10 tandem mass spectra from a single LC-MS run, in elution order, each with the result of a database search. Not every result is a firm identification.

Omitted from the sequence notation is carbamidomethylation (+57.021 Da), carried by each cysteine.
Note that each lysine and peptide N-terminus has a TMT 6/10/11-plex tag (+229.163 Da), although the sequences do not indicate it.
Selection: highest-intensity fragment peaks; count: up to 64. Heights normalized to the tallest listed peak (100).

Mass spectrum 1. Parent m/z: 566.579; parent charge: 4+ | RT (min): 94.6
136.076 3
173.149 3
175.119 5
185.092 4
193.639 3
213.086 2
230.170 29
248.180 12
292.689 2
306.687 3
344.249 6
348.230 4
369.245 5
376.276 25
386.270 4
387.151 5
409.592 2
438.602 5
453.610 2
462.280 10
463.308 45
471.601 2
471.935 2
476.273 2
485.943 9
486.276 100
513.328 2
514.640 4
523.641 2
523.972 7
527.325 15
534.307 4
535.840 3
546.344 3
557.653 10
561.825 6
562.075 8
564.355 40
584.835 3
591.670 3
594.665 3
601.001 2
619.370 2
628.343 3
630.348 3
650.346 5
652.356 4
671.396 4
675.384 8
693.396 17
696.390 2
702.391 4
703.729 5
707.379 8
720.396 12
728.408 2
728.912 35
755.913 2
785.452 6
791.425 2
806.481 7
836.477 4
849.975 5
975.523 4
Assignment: RPETKPSSDLETSK picked at isotope +1 (very strong)
Ion assignments:
376.28	y1
463.31	y2
564.36	y3
693.40	y4
806.48	y5
386.27	b1
193.64	b1++
306.69	b3++
535.84	b5++
671.40	b8++
728.91	b9++
486.28	b9+++
785.45	b10++
523.97	b10+++
849.98	b11++
546.34	y3-H2O
675.38	y4-H2O
696.39	b4-NH3
527.33	b5-NH3++
619.37	b7-NH3++
720.40	b9-NH3++
561.83	parent-H2O++++
562.08	parent-NH3++++
185.09	int(PS)
387.15	int(PSSD)
230.17	whole tag

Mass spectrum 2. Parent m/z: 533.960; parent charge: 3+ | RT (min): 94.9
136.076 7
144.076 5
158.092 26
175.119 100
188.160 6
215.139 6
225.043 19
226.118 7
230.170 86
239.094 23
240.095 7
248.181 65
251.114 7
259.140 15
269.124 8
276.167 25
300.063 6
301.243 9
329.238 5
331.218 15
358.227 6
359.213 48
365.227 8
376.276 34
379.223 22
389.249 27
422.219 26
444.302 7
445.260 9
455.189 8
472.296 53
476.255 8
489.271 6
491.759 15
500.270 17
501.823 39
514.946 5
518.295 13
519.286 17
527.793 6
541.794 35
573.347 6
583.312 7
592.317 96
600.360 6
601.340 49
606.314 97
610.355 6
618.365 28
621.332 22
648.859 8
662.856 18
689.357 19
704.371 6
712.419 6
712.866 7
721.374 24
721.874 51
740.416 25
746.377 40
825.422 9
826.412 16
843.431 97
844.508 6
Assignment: ELERPGGNEITR (very strong)
Ion assignments:
175.12	y1
276.17	y2
389.25	y3
518.30	y4
689.36	y6
746.38	y7
843.43	y8
422.22	y8++
500.27	y9++
621.33	y11++
359.21	b1
472.30	b2
601.34	b3
379.22	b4++
541.79	b8++
606.31	b9++
662.86	b10++
158.09	y1-NH3
259.14	y2-NH3
825.42	y8-H2O
826.41	y8-NH3
491.76	y9-NH3++
740.42	b4-NH3
476.26	b7-NH3++
704.37	b11-H2O++
331.22	a1
444.30	a2
573.35	a3
215.14	int(IT)
455.19	int(PGGNE)
230.17	whole tag

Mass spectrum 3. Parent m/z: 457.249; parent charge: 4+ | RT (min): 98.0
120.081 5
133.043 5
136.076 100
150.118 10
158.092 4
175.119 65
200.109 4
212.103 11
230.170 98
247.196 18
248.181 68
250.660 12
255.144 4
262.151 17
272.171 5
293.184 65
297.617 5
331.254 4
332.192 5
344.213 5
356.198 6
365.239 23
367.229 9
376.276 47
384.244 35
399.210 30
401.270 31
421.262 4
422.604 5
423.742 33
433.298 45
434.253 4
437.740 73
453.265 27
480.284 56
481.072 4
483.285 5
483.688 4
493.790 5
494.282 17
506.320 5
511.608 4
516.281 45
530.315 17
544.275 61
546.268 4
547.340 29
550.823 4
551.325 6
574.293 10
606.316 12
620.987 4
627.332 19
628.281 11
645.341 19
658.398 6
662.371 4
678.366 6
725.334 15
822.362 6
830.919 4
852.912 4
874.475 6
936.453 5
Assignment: NRYPNILPNDHSR picked at isotope +1 (very strong)
Ion assignments:
175.12	y1
262.15	y2
399.21	y3
200.11	y3++
628.28	y5
725.33	y6
344.21	b1
250.66	b2++
332.19	b3++
874.48	b5
437.74	b5++
494.28	b6++
550.82	b7++
158.09	y1-NH3
483.29	b2-NH3
136.08	immonium Y
230.17	whole tag
551.33	b7++ iso1

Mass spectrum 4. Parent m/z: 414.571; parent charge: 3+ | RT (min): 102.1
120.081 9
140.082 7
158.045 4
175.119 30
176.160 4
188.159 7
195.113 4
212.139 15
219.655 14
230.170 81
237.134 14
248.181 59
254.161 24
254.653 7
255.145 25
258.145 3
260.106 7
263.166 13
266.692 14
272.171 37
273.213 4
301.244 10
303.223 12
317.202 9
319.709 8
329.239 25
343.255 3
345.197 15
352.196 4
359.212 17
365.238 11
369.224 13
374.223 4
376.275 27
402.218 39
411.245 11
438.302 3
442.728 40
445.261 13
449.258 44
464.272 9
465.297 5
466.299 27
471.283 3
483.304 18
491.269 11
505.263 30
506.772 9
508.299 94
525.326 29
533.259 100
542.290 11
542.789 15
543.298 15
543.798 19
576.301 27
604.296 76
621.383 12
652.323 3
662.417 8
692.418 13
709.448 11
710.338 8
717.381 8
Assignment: DGMALPRPR (very strong)
Ion assignments:
175.12	y1
272.17	y2
525.33	y4
263.17	y4++
319.71	y5++
709.45	y6
449.26	y8++
345.20	b1
402.22	b2
533.26	b3
604.30	b4
717.38	b5
254.16	y2-H2O
255.15	y2-NH3
411.25	y3-NH3
508.30	y4-NH3
254.65	y4-NH3++
621.38	y5-NH3
692.42	y6-NH3
317.20	a1
374.22	a2
505.26	a3
576.30	a4
260.11	int(GMA)
230.17	whole tag

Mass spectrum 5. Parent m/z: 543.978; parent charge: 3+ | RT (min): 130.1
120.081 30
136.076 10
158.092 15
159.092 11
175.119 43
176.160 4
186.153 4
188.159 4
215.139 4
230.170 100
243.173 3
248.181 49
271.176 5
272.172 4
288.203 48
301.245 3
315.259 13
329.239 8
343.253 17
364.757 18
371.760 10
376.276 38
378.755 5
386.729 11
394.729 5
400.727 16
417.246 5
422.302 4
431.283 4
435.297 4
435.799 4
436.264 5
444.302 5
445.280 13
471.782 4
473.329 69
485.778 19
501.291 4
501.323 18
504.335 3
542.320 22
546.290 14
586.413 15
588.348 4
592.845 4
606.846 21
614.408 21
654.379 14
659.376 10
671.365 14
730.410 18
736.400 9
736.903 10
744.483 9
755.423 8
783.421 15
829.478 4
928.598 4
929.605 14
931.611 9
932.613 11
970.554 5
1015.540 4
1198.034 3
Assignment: VREGEVALEELR picked at isotope +1 (very strong)
Ion assignments:
175.12	y1
288.20	y2
417.25	y3
546.29	y4
659.38	y5
730.41	y6
829.48	y7
1015.54	y9
329.24	b1
243.17	b2++
400.73	b5++
970.55	b7
485.78	b7++
542.32	b8++
606.85	b9++
671.37	b10++
158.09	y1-NH3
271.18	y2-NH3
654.38	b4-NH3
783.42	b5-NH3
301.25	a1
230.17	whole tag

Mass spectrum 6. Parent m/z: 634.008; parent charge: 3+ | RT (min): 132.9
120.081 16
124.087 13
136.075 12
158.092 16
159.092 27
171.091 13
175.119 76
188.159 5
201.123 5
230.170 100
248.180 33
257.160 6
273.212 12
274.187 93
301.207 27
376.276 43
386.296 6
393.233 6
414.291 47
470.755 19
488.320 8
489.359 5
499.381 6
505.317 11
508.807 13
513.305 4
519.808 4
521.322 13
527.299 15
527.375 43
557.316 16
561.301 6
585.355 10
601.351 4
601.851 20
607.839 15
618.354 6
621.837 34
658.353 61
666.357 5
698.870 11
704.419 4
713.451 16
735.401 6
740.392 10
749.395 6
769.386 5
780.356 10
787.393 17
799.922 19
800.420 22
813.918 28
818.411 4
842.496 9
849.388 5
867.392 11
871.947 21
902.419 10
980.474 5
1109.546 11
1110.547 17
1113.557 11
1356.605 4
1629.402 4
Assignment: ALIWERDEPGTEVR (very strong)
Ion assignments:
175.12	y1
274.19	y2
561.30	y5
658.35	y6
787.39	y7
902.42	y8
301.21	b1
414.29	b2
527.38	b3
713.45	b4
842.50	b5
557.32	b7++
621.84	b8++
698.87	b10++
749.40	b11++
813.92	b12++
158.09	y1-NH3
257.16	y2-NH3
769.39	y7-H2O
1356.61	y11-NH3
740.39	b11-H2O++
273.21	a1
386.30	a2
499.38	a3
159.09	immonium W
230.17	whole tag

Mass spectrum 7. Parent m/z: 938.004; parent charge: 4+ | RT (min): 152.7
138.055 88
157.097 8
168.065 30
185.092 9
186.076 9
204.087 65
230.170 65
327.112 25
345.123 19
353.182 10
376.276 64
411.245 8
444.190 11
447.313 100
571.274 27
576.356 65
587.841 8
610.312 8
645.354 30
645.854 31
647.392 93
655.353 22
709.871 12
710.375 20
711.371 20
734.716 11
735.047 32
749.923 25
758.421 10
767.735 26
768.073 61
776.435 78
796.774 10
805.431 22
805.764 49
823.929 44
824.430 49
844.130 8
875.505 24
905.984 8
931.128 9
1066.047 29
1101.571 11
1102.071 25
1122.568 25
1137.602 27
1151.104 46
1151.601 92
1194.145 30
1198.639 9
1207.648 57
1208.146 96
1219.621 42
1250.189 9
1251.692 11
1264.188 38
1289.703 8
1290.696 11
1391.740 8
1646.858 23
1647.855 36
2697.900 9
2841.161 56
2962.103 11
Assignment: KEETVEDEIDVRNDAVILPSCVEAEAK picked at isotope +3 (very strong)
Ion assignments:
376.28	y1
447.31	y2
576.36	y3
647.39	y4
776.44	y5
875.51	y6
1122.57	y8
1219.62	y9
610.31	y9++
587.84	b6++
1289.70	b7
645.35	b7++
709.87	b8++
1646.86	b10
823.93	b10++
1066.05	b14++
1101.57	b15++
734.72	b15+++
1151.10	b16++
767.74	b16+++
1207.65	b17++
805.43	b17+++
1264.19	b18++
758.42	y5-H2O
1198.64	b17-H2O++
157.10	int(PS-CO)
185.09	int(PS)
327.11	int(PSC-H2O)
345.12	int(PSC)
444.19	int(PSCV)
230.17	whole tag
645.85	b7++ iso1
710.38	b8++ iso1
735.05	b15+++ iso1
768.07	b16+++ iso1
805.76	b17+++ iso1
824.43	b10++ iso1
1102.07	b15++ iso1
1151.60	b16++ iso1
1208.15	b17++ iso1
1290.70	b7 iso1
1647.86	b10 iso1

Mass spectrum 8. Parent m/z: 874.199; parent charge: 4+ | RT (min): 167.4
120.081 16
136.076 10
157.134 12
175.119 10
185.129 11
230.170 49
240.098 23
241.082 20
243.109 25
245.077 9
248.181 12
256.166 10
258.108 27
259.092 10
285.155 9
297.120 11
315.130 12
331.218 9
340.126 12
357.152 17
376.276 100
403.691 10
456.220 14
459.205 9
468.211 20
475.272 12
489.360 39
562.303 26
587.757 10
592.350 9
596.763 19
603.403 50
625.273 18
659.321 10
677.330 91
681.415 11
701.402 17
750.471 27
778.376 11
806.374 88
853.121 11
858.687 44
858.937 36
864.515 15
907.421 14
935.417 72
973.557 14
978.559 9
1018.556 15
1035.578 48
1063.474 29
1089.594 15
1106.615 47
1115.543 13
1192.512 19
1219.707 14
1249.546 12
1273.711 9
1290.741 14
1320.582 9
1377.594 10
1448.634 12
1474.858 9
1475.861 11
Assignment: TSGSDEEQEGAGAIN[Deamidated]QNVALAIAGNNFNLK picked at isotope +2 (weak); else TSGSDEEQEGAGAINQN[Deamidated]VALAIAGNNFNLK picked at isotope +2 (very weak); else TSGSDEEQEGAGAINQ[Deamidated]NVALAIAGNNFNLK picked at isotope +2 (very weak); else TSGSDEEQEGAGAINQNVALAIAGNNFNLK picked at isotope +3 (very weak)
Deamidation and a 13C precursor both add about 1 Da.
Ion assignments (first sequence):
376.28	y1
489.36	y2
603.40	y3
750.47	y4
864.52	y5
978.56	y6
1035.58	y7
1106.62	y8
1219.71	y9
1290.74	y10
1474.86	y12
331.22	b1
475.27	b3
562.30	b4
677.33	b5
806.37	b6
935.42	b7
1063.47	b8
1192.51	b9
1249.55	b10
1320.58	b11
1377.59	b12
1448.63	b13
1018.56	y7-NH3
1089.59	y8-NH3
1273.71	y10-NH3
659.32	b5-H2O
778.38	a6
907.42	a7
157.13	int(AI-CO)
185.13	int(AI)
240.10	int(EQ-H2O)
241.08	int(EE-H2O)
243.11	int(QN)
245.08	int(DE)
256.17	int(ALA)
258.11	int(EQ)
259.09	int(EE)
285.16	int(NVA)
297.12	int(QEG-H2O)
315.13	int(QEG)
357.15	int(AGNN)
120.08	immonium F
230.17	whole tag
1475.86	y12 iso1

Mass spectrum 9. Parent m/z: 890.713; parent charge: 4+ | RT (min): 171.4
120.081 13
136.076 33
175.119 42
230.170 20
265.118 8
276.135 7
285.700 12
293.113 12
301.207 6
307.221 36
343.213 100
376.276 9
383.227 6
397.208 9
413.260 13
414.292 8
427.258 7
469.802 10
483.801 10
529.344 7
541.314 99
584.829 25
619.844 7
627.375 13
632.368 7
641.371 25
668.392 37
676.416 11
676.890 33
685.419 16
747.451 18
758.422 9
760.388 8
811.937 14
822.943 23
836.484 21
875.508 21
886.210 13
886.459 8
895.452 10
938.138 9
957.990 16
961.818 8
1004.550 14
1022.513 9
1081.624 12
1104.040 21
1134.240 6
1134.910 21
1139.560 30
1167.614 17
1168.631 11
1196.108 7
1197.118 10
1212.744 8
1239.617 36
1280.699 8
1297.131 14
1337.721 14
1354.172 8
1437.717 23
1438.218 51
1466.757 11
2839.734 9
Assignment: ALRDPALDSLAYEYEREGLYEQAFQLLR picked at isotope +1 (very strong)
Ion assignments:
175.12	y1
529.34	y4
676.42	y5
747.45	y6
875.51	y7
1004.55	y8
1167.61	y9
1280.70	y10
1337.72	y11
1466.76	y12
811.94	y13++
957.99	y15++
1022.51	y16++
1104.04	y17++
1139.56	y18++
1196.11	y19++
1239.62	y20++
1297.13	y21++
1437.72	y24++
301.21	b1
414.29	b2
285.70	b3++
685.42	b4
343.21	b4++
427.26	b6++
483.80	b7++
1081.62	b8
541.31	b8++
584.83	b9++
641.37	b10++
676.89	b11++
758.42	b12++
822.94	b13++
760.39	b18+++
895.45	b21+++
938.14	b22+++
961.82	b23+++
668.39	b4-NH3
383.23	b5-NH3++
836.48	b6-NH3
632.37	b10-H2O++
886.21	parent-NH3++++
265.12	int(YE-CO)
276.14	int(FQ)
293.11	int(YE)
397.21	int(DPAL)
120.08	immonium F
136.08	immonium Y
230.17	whole tag
886.46	parent-NH3++++ iso1
1438.22	y24++ iso1

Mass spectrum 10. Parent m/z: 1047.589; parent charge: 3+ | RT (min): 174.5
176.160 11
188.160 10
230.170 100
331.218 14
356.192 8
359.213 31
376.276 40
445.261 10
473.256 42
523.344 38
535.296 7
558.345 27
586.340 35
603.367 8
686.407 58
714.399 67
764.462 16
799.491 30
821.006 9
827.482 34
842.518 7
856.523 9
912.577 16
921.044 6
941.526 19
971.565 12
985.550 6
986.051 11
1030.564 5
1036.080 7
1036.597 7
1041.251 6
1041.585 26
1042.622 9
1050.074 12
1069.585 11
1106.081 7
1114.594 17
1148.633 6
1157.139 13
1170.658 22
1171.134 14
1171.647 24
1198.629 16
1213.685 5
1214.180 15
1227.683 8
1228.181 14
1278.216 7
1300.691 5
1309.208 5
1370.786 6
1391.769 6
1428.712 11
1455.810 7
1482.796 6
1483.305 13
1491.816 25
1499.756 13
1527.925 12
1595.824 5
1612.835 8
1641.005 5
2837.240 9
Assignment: ENLQLNQETEAIKEELLYFK picked at isotope +1 (very strong)
Ion assignments:
376.28	y1
523.34	y2
686.41	y3
799.49	y4
912.58	y5
1170.66	y7
1527.93	y8
764.46	y8++
1641.01	y9
821.01	y9++
856.52	y10++
921.04	y11++
971.57	y12++
1157.14	y15++
1213.69	y16++
359.21	b1
473.26	b2
586.34	b3
714.40	b4
827.48	b5
941.53	b6
1069.59	b7
1198.63	b8
1428.71	b10
1499.76	b11
1612.84	b12
985.55	b13++
1050.07	b14++
1114.59	b15++
1171.13	b16++
1227.68	b17++
1309.21	b18++
1148.63	y15-NH3++
1595.82	b12-NH3
1106.08	b15-NH3++
1300.69	b18-NH3++
331.22	a1
445.26	a2
558.35	a3
1041.25	parent-H2O+++
1041.59	parent-NH3+++
356.19	int(NLQ)
230.17	whole tag
986.05	b13++ iso1
1214.18	y16++ iso1
1228.18	b17++ iso1

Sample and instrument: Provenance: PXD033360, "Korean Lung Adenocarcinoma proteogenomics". The material is from Homo sapiens. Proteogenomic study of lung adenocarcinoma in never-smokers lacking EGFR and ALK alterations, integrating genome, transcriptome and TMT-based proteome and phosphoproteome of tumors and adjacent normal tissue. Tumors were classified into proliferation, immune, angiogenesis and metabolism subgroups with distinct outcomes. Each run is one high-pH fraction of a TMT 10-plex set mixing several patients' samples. Experimental condition: material: lung tissue; clinical group: never-smoker lung adenocarcinoma without EGFR or ALK alteration; extract: tryptic peptides, high-pH reversed-phase fraction, global proteome; fraction: 15. The proteins had been digested by trypsin. The instrument was Q Exactive, and the fragmentation method was HCD.